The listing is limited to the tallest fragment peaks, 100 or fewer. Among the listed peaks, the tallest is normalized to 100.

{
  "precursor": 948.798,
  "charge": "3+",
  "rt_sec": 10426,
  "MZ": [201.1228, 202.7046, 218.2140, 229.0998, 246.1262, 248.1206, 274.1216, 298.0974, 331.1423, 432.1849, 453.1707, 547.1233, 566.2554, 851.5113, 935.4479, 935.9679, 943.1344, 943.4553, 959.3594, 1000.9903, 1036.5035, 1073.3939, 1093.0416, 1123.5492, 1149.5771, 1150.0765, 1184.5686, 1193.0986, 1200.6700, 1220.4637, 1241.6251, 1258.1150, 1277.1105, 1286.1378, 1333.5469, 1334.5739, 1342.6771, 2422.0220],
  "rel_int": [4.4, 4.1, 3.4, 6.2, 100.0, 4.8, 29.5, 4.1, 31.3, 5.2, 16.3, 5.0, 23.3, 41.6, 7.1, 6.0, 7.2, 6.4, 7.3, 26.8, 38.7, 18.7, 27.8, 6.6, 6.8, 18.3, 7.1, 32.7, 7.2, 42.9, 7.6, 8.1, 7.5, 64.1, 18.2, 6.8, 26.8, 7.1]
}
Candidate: C(cam)LGESLLAMYNHLTTC(cam)EPPRPSLGK (high)
Mods: carbamidomethylation on C1 and carbamidomethylation on C16; Chemical formula: C122H198N34O38S3; Monoisotopic mass: 2843.3768 Da; Intensity explained: 68%; Bond coverage: 10 of 24; Protein: Calcineurin-binding protein cabin-1 (CABIN1, Q9Y6J0); Protein positions: 272-296; Neutral mass: 2843.372 Da; Stretches of unproven order: C1-L2, M9-L13, T15-E17, P18-K25
Fragment annotation:
- int(SL), 201.12
- a2, 246.13
- b2, 274.12
- b3, 331.14
- y8, 851.51
- p-NH3+++, 943.13
- y17++, 1000.99
- y18++, 1036.50
- y19++, 1093.04
- y10-NH3, 1123.55
- y20++, 1149.58
- y20++ isotope, 1150.08
- y21++, 1193.10
- y11, 1241.63
- y23++, 1286.14
- y12, 1342.68

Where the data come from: Origin (species): Homo sapiens. Proteins were subjected to digestion with trypsin. The data were collected using HCD fragmentation.